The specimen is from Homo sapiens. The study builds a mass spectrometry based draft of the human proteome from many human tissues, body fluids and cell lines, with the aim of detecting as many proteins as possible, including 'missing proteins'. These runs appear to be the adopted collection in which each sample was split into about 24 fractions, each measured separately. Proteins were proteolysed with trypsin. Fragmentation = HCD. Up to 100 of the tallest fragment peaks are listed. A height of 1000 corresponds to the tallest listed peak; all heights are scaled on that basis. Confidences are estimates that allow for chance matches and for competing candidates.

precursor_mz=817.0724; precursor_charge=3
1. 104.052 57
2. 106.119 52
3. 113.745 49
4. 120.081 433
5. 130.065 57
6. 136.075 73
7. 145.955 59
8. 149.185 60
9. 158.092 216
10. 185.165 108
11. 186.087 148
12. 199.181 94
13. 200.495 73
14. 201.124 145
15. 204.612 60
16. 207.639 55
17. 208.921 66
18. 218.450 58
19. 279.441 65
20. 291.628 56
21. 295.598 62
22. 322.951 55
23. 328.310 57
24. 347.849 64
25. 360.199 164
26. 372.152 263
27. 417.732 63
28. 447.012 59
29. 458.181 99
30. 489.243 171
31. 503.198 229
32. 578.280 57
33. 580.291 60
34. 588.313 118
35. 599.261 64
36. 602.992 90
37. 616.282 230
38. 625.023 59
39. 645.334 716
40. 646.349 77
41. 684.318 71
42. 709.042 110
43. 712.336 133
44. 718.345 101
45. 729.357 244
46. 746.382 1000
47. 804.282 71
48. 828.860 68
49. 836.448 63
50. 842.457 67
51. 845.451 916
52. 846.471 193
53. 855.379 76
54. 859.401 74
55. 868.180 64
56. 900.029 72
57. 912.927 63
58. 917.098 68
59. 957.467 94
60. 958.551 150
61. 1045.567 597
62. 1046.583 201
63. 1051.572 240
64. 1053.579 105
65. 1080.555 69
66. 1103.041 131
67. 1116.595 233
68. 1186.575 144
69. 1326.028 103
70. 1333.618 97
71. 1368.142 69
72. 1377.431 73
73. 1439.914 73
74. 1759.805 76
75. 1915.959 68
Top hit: NAADMILLDDNFASIVTGVEQGR
Posterior probability: 99%
Precursor mass error: -0.0 ppm | Protein: Potassium-transporting ATPase alpha chain 1 (ATP4A, P20648) | Location: 755-777 | Organism: Homo sapiens | Precursor neutral mass: 2448.195 Da
Annotation: 104.052 is immonium M | 120.081 is immonium F | 158.092 is a2 | 186.087 is b2 | 201.124 is SI internal | 360.199 is y3 | 372.152 is b4 | 489.243 is y4 | 503.198 is b5 | 588.313 is y5 | 599.261 is b6-NH3 | 616.282 is b6 | 645.334 is y6 | 712.336 is b7-NH3 | 729.357 is b7 | 746.382 is y7 | 842.457 is b8 | 845.451 is y8 | 957.467 is b9 | 1045.567 is y10 | 1116.595 is y11 | 1333.618 is b12